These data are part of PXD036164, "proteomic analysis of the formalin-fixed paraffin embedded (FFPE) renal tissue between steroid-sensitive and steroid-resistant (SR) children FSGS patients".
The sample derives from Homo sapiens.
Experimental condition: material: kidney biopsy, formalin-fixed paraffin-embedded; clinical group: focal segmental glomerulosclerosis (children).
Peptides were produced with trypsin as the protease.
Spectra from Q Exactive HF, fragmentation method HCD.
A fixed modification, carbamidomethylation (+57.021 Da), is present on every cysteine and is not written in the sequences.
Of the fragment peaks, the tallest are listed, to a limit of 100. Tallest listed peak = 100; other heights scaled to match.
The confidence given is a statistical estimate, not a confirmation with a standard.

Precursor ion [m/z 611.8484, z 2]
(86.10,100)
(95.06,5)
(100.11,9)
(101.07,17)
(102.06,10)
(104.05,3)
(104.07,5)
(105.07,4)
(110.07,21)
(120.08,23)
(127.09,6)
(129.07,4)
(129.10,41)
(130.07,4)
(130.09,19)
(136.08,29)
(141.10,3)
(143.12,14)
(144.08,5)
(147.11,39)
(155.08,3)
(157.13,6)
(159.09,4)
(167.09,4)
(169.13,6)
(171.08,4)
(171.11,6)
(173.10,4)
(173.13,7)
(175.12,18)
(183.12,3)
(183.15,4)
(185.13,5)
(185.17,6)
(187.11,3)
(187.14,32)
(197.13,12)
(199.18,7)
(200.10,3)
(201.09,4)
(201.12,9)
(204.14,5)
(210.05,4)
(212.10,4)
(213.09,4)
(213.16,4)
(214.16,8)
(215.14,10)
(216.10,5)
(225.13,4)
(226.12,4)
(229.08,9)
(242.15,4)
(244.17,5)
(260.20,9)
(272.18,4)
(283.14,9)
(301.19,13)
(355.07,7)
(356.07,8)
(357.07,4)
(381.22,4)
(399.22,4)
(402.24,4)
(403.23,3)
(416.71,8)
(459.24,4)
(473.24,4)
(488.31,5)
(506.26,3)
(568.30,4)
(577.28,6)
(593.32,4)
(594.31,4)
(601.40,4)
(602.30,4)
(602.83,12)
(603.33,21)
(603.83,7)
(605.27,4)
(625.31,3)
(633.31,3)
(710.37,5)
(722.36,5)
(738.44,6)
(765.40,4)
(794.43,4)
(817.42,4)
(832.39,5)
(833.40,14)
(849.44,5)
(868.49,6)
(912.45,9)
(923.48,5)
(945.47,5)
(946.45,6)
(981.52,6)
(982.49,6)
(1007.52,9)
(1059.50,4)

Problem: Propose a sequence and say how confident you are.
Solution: QLDQHLDLLK 0.99

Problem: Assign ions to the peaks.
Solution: 147.11: y1 | 260.20: y2 | 488.31: y4 | 601.40: y5 | 738.44: y6 | 981.52: y8 | 242.15: b2 | 129.10: y1-H2O | 130.09: y1-NH3 | 225.13: b2-NH3 | 605.27: b5-NH3 | 832.39: b7-H2O | 416.71: b7-H2O^2+ | 945.47: b8-H2O | 946.45: b8-NH3 | 473.24: b8-H2O^2+ | 101.07: a1 | 214.16: a2 | 602.83: precursor-H2O^2+ | 603.33: precursor-NH3^2+ | 86.10: L/I immonium | 110.07: H immonium